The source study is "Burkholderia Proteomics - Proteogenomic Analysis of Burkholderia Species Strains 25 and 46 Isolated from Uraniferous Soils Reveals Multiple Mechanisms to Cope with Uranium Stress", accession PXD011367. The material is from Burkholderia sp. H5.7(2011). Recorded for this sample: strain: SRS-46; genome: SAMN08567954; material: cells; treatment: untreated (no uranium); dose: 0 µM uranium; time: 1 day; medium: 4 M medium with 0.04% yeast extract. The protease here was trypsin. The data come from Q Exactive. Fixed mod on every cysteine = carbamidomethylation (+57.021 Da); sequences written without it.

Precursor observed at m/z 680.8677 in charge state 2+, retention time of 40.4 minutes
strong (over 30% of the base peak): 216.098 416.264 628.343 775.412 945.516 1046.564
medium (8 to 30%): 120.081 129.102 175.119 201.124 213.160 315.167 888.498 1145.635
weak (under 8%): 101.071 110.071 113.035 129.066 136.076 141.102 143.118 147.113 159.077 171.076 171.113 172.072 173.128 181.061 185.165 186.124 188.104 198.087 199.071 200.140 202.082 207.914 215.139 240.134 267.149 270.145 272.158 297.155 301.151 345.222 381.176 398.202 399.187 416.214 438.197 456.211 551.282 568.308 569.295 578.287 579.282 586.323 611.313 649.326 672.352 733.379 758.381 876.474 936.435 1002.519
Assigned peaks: 175.119 -> y1, 345.222 -> y3, 416.264 -> y4, 628.343 -> y6, 775.412 -> y7, 888.498 -> y8, 945.516 -> y9, 1046.564 -> y10, 1145.635 -> y11, 216.098 -> b2, 315.167 -> b3, 416.214 -> b4, 586.323 -> b6, 611.313 -> y6-NH3, 758.381 -> y7-NH3, 198.087 -> b2-H2O, 199.071 -> b2-NH3, 297.155 -> b3-H2O, 398.202 -> b4-H2O, 399.187 -> b4-NH3, 456.211 -> b5-NH3, 568.308 -> b6-H2O, 569.295 -> b6-NH3, 188.104 -> a2, 672.352 -> parent-NH3(2+), 143.118 -> int(GL-CO), 159.077 -> int(TG), 171.113 -> int(GL), 173.128 -> int(VT-CO), 201.124 -> int(VT), 120.081 -> imm(F)
Call: TNVTGLFPDAAVR - secure, 99%
Formula: C60H97N17O19; Calculated mass: 1359.7147 Da; Bond coverage: 9 of 12; Neutral mass: 1359.721 Da; Order not fixed by the main ion series: T1-N2, P8-D9, A11-V12